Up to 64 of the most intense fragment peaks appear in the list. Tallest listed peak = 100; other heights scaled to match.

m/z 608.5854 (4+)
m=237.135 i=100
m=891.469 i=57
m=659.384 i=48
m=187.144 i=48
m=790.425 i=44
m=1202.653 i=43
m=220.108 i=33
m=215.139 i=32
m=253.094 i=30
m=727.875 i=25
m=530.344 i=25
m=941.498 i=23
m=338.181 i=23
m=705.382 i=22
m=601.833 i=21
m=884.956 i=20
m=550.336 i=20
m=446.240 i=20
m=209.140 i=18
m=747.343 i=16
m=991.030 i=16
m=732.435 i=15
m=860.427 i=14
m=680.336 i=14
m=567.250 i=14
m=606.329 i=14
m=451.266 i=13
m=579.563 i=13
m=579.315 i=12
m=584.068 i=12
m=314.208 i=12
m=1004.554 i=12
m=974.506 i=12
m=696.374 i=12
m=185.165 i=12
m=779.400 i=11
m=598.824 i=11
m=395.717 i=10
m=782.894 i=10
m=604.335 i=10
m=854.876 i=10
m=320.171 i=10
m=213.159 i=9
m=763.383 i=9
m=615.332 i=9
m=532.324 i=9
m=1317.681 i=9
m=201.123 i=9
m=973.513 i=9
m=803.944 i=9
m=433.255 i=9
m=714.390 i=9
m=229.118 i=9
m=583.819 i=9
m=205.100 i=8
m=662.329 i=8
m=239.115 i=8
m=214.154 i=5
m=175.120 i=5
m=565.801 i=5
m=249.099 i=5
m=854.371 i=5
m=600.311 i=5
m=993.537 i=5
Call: VHTIVISVQHDPTITMENLRK
Probability: 0.99
Modified residues: none
Formula: C106H179N31O32S
Monoisotopic mass: 2430.3053 Da
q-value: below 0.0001
Protein: S-adenosylmethionine synthase (NEMVEDRAFT_v1g237177, A7SEP5)
Position in protein: 213-233
Species: Nematostella vectensis
Precursor neutral mass: 2430.312 Da
What each peak is: b2 237.135 | y7 891.469 | y5 659.384 | int TI-CO 187.144 | y6 790.425 | y10 1202.653 | int TI 215.139 | int HD 253.094 | y12 2+ 727.875 | y4 530.344 | y16 2+ 941.498 | b3 338.181 | b13-H2O 2+ 705.382 | y10 2+ 601.833 | y15 2+ 884.956 | b5 550.336 | y7 2+ 446.240 | a2 209.140 | y17 2+ 991.030 | b7-H2O 732.435 | b11-H2O 2+ 606.329 | b4 451.266 | y20 4+ isotope 584.068 | int TIV 314.208 | y8 1004.554 | int IV-CO 185.165 | y6 2+ 395.717 | y13-H2O 2+ 782.894 | parent-NH3 4+ 604.335 | b3-H2O 320.171 | int IV 213.159 | b11 2+ 615.332 | b5-H2O 532.324 | y11 1317.681 | int IS 201.123 | b4-H2O 433.255 | b13 2+ 714.390 | y20 4+ 583.819 | int HT 239.115

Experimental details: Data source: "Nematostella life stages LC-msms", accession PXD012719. The sample was taken from Nematostella vectensis. Protein digestion was performed with trypsin. Setup: Q Exactive, HCD.